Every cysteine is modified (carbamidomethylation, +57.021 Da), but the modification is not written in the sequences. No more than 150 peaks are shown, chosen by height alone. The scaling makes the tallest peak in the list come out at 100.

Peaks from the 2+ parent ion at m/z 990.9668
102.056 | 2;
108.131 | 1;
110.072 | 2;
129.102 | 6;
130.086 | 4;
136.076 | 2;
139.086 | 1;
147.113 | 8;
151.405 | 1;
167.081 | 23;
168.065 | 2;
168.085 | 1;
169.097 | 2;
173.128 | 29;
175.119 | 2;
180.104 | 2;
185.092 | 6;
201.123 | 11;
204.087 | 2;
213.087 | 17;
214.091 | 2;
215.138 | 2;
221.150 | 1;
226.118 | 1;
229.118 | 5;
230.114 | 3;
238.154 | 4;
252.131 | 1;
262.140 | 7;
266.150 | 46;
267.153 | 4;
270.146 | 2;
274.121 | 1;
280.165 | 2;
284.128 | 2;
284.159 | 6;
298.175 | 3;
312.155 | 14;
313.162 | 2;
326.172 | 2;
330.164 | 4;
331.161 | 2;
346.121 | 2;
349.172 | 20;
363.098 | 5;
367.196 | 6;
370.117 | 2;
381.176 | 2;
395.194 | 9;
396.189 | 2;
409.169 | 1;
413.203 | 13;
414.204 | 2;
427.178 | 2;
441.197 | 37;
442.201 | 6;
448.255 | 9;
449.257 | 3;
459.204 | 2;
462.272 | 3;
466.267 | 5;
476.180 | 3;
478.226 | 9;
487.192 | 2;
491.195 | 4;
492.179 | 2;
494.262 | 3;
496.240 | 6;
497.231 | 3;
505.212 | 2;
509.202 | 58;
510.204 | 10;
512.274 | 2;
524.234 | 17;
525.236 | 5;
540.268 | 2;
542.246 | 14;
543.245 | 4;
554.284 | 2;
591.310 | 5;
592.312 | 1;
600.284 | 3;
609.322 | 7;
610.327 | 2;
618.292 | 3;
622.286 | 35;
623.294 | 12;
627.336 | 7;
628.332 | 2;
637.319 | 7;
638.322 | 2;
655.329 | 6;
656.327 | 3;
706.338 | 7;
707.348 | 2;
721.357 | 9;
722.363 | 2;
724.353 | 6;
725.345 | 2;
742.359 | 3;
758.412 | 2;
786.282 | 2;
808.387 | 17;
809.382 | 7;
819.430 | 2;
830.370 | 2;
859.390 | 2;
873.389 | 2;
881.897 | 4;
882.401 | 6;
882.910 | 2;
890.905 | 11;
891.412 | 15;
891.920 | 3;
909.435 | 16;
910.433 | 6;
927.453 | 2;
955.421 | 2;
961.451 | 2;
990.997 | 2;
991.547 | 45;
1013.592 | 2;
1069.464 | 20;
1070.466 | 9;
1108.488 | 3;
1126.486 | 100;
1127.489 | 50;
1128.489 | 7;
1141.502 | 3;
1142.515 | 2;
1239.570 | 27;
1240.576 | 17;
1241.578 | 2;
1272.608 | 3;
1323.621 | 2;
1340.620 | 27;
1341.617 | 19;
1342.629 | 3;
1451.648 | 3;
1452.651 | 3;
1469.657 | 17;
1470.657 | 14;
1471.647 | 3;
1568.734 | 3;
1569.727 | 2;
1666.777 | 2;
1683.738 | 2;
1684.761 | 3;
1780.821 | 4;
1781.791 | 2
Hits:
1. SLPS[+27.9949]VETLGCTSVICSDK, probability 0.90
Modified residues: formylation on S4 | Calculated monoisotopic mass: 1979.9180 Da | Precursor mass error: +0.5 ppm | Matched intensity: 70% | Cleavages seen: 16 of 17 | Observed mass: 1979.919 Da | Order not fixed by the main ion series: S1-L2
Fragment annotation:
mz,ion
102.056,imm E
129.102,y1-H2O
130.086,y1-NH3
147.113,y1
173.128,a2
185.092,int PS[+27.9949]-CO
201.123,b2
213.087,int PS[+27.9949]
214.091,int PS[+27.9949] isotope
215.138,int TL
229.118,int VE
262.140,y2
274.121,int IC
280.165,b3-H2O
298.175,b3
312.155,int PS[+27.9949]V
313.162,int PS[+27.9949]V isotope
326.172,int LPS[+27.9949]
330.164,int VET
331.161,y3-H2O
349.172,y3
363.098,int CSD
395.194,b4-H2O
413.203,b4
414.204,b4 isotope
441.197,int PS[+27.9949]VE
442.201,int PS[+27.9949]VE isotope
476.180,int ICSD
491.195,y4-H2O
492.179,y4-NH3
494.262,b5-H2O
509.202,y4
510.204,y4 isotope
512.274,b5
542.246,int PS[+27.9949]VET
543.245,int PS[+27.9949]VET isotope
622.286,y5
623.294,y5 isotope
655.329,int PS[+27.9949]VETL
656.327,int PS[+27.9949]VETL isotope
721.357,y6
722.363,y6 isotope
724.353,b7-H2O
742.359,b7
808.387,y7
881.897,y16-H2O 2+
882.401,y16-NH3 2+
882.910,y16-NH3 2+ isotope
890.905,y16 2+
891.412,y16 2+ isotope
891.920,y16 2+ 2nd isotope
909.435,y8
910.433,y8 isotope
1069.464,y9
1070.466,y9 isotope
1126.486,y10
1127.489,y10 isotope
1128.489,y10 2nd isotope
1239.570,y11
1240.576,y11 isotope
1241.578,y11 2nd isotope
1340.620,y12
1341.617,y12 isotope
1342.629,y12 2nd isotope
1451.648,y13-H2O
1452.651,y13-H2O isotope
1469.657,y13
1470.657,y13 isotope
1568.734,y14
1569.727,y14 isotope
1683.738,y15
1780.821,y16

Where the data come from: The sample originates from Mus musculus. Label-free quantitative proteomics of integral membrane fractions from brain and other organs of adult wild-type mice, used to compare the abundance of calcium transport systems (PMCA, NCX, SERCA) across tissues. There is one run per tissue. Recorded for this sample: genotype: wild type; material: heart; extract: integral membrane fraction (carbonate-extracted); time: adult. Enzymatic digestion was performed using trypsin.